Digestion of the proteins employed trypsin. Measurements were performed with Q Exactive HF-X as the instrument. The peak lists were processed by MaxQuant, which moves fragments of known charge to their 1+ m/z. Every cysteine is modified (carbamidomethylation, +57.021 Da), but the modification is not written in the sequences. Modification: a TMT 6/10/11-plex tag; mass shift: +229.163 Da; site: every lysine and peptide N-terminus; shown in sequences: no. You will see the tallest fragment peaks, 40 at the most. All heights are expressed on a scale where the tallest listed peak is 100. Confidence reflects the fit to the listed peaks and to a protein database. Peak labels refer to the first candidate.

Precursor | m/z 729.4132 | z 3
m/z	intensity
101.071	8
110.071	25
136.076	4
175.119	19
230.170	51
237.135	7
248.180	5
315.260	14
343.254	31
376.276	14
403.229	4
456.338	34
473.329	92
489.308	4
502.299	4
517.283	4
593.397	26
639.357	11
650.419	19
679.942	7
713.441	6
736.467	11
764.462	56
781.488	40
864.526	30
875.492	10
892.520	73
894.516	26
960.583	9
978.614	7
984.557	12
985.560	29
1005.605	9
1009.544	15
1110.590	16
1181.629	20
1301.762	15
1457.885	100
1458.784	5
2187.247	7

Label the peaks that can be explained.
101.071 is Q immonium, 110.071 is H immonium, 175.119 is y1, 230.170 is tag ion, 237.135 is internal-VH, 315.260 is a1, 343.254 is b1, 403.229 is y3, 456.338 is b2, 502.299 is y4, 593.397 is b3, 639.357 is y5, 650.419 is b4, 736.467 is a5, 764.462 is b5, 864.526 is a6, 875.492 is b6-NH3, 892.520 is b6, 894.516 is y8, 1005.605 is b7, 1009.544 is y9, 1110.590 is y10, 1181.629 is y11

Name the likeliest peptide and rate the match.
IIHGNQIATN[Deamidated]GVVHVIDR, 99%

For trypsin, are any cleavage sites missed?
No, none.

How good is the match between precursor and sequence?
theoretical_mz=729.4130; error=+0.3 ppm.